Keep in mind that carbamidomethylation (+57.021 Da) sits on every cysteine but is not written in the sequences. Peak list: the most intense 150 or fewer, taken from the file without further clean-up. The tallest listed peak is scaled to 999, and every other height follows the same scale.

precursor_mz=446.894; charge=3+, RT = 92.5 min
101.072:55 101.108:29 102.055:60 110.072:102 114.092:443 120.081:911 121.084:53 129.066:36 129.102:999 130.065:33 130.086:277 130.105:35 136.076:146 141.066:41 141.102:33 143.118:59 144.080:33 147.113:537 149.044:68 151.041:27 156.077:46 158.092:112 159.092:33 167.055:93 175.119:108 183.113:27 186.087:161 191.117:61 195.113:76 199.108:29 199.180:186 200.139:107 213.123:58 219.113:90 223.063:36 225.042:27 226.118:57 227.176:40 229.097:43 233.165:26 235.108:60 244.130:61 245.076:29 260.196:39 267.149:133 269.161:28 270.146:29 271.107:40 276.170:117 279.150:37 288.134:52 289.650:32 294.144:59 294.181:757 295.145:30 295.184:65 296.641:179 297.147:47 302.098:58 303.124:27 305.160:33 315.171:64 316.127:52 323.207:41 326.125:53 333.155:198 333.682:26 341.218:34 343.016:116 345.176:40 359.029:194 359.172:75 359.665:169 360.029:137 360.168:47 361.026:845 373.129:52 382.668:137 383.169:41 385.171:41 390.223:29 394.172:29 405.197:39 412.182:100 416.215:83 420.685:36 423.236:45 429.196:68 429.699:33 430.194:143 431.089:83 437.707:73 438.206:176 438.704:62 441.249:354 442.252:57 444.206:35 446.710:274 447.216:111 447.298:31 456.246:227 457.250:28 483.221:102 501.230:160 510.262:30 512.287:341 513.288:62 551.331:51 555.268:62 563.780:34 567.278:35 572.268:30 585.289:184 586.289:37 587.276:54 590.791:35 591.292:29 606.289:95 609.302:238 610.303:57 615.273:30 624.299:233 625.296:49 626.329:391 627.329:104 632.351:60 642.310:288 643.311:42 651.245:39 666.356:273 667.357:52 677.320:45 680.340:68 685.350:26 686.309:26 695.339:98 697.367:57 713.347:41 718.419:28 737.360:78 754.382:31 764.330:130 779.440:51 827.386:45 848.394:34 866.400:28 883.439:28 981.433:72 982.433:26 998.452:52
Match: [+27.9949]-IAKDEGANAFFK, 0.90
Chemical formula: C61H91N15O19 | Backbone bonds with an ion: 10 of 11
Explained peaks: 101.072 [int GA-CO], 101.108 [imm(K)], 102.055 [imm(E)], 114.092 [a1], 120.081 [imm(F)], 121.084 [imm(F) iso1], 129.066 [int GA], 129.102 [y1-H2O], 130.086 [y1-NH3], 130.105 [y1-H2O iso1], 147.113 [y1], 158.092 [int AN-CO], 186.087 [int AN], 191.117 [int AF-CO], 195.113 [b2-H2O], 200.139 [int AK], 213.123 [b2], 219.113 [int AF], 244.130 [int KD], 245.076 [int DE], 267.149 [int FF-CO], 276.170 [y2-H2O], 294.181 [y2], 295.145 [int FF], 295.184 [y2 iso1], 302.098 [int DEG], 323.207 [b3-H2O], 333.155 [int NAF], 341.218 [b3], 405.197 [b8-H2O++], 423.236 [y3-H2O], 430.194 [int KDEG], 441.249 [y3], 442.252 [y3 iso1], 444.206 [int AKDE], 456.246 [b4], 457.250 [b4 iso1], 512.287 [y4], 513.288 [y4 iso1], 555.268 [y10-NH3++], 563.780 [y10++], 567.278 [b5-H2O], 585.289 [b5], 586.289 [b5 iso1], 590.791 [y11-NH3++], 591.292 [y11-NH3++ iso1], 609.302 [y5-NH3], 610.303 [y5-NH3 iso1], 624.299 [b6-H2O], 625.296 [b6-H2O iso1], 626.329 [y5], 627.329 [y5 iso1], 642.310 [b6], 643.311 [b6 iso1], 680.340 [y6-NH3], 685.350 [a7], 695.339 [b7-H2O], 697.367 [y6], 713.347 [b7], 737.360 [y7-NH3], 754.382 [y7], 827.386 [b8], 866.400 [y8-NH3], 981.433 [y9-NH3], 982.433 [y9-NH3 iso1], 998.452 [y9]

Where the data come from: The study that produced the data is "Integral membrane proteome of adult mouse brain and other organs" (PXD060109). Organism of origin: Mus musculus. Sample conditions: genotype: wild type; material: heart; extract: integral membrane fraction (carbonate-extracted); time: adult. Proteins were proteolysed with trypsin.